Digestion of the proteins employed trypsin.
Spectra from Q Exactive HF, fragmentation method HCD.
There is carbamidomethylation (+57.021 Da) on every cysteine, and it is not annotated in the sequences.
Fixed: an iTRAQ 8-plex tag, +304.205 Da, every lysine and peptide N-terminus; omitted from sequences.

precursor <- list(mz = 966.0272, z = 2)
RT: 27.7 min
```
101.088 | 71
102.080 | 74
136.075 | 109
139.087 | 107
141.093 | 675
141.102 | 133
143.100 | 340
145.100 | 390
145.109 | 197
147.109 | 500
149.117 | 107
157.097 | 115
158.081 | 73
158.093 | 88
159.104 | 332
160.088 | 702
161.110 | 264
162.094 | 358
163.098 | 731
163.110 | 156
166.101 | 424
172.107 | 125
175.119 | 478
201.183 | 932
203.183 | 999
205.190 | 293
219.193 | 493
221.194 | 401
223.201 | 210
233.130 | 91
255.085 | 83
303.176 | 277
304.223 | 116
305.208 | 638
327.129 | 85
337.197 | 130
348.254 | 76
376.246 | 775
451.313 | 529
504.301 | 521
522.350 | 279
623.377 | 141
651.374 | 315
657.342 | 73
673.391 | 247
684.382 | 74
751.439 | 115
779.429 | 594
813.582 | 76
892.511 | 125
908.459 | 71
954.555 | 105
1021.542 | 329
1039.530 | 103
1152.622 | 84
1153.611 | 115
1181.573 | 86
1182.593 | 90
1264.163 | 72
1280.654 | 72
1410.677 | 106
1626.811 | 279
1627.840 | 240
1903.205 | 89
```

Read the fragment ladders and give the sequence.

Precursor m/z = 966.0272, charge = 2+, neutral mass = 1930.040 Da.

The y series is read from the C-terminus and starts from water plus a proton (19.018):
y1 451.313: +432.295 = K(+304.21)
y2 522.350: +71.037 = A
y ion 1039.530: +517.180 = a gap (residues unknown)
y ion 1152.622: +113.092 = L/I
Subtracting the last y ion from MH+: 778.43 = a gap (residues unknown)

b fragments, read from the N-terminus, starting with one proton (1.007):
b1 376.246: +375.239 = A with the terminal +304.21
b2 504.301: +128.055 = Q
b3 651.374: +147.073 = F
b4 779.429: +128.055 = Q
b5 892.511: +113.082 = L/I
b6 1021.542: +129.031 = E
b7 1181.573: +160.031 = C(+57.02)
b8 1280.654: +99.081 = V
End of the b ladder to MH+ - H2O: 632.38 = a gap (residues unknown)

From b 1280.654, y 522.350 and the neutral mass: 129.05 = E

Match = AQFQIECVEAK, mass (calc.) = 1930.044 Da. These steps cannot tell L from I.

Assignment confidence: 99%
Fragment ions:
451.313	y(1)
522.350	y(2)
1039.530	y(6)
1152.622	y(7)
376.246	b(1)
504.301	b(2)
651.374	b(3)
779.429	b(4)
892.511	b(5)
1021.542	b(6)
1181.573	b(7)
1280.654	b(8)
348.254	a(1)
623.377	a(3)
305.208	intact tag